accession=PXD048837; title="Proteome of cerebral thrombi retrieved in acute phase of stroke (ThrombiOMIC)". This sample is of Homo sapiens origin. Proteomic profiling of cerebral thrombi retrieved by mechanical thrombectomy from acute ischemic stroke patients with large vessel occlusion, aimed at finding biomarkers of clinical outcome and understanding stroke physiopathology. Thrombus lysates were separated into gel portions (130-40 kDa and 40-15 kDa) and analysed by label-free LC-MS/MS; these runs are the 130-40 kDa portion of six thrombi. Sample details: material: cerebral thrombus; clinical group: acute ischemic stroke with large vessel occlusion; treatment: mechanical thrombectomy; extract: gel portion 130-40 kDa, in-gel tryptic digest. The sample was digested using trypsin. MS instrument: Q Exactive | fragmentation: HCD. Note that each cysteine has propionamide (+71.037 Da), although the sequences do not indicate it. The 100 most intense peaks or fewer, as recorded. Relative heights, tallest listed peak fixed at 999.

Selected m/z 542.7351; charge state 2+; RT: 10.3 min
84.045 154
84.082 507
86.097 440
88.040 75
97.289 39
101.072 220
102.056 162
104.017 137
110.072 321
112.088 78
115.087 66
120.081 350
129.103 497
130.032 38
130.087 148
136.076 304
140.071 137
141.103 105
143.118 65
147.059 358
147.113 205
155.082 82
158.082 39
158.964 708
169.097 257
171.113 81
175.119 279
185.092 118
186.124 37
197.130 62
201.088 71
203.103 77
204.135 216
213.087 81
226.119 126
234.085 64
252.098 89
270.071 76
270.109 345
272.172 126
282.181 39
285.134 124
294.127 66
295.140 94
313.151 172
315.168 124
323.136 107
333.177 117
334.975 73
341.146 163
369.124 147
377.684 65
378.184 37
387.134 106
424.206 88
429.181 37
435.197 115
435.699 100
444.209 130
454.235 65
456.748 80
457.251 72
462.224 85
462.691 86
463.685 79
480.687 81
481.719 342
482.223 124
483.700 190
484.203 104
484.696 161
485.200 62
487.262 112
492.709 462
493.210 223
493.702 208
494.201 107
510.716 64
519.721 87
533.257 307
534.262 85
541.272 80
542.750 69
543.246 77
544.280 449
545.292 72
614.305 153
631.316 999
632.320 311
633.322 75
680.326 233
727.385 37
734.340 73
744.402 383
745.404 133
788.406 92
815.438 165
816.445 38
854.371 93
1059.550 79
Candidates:
1. ETCFAEEGK (prob. 0.99)
Elemental formula: C45H69N11O18S | Monoisotopic mass: 1083.4543 Da | Precursor error: +1.3 ppm | Share of listed intensity explained: 23% | Cleavages seen: 7 of 8 | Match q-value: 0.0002 | Protein: Albumin (ALB, P02768) | Precursor neutral mass: 1083.456 Da | Residues the ladder does not order: E1-T2
Peak labels: 147.113 -> y1, 204.135 -> y2, 333.177 -> y3, 462.224 -> y4, 533.257 -> y5, 680.326 -> y6, 854.371 -> y7, 129.103 -> y1-H2O, 130.087 -> y1-NH3, 186.124 -> y2-H2O, 315.168 -> y3-H2O, 444.209 -> y4-H2O, 213.087 -> b2-H2O, 387.134 -> b3-H2O, 102.056 -> a1, 203.103 -> a2, 84.045 -> imm(E-H2O), 84.082 -> imm(K-NH3), 120.081 -> imm(F), 534.262 -> y5+i
Looks chimeric with: DGPALSGPQSR [z=2] - 175.119 -> y1, 270.109 -> b3, 341.146 -> b4, 487.262 -> y4, 544.280 -> y5, 631.316 -> y6, 744.402 -> y7, 815.438 -> y8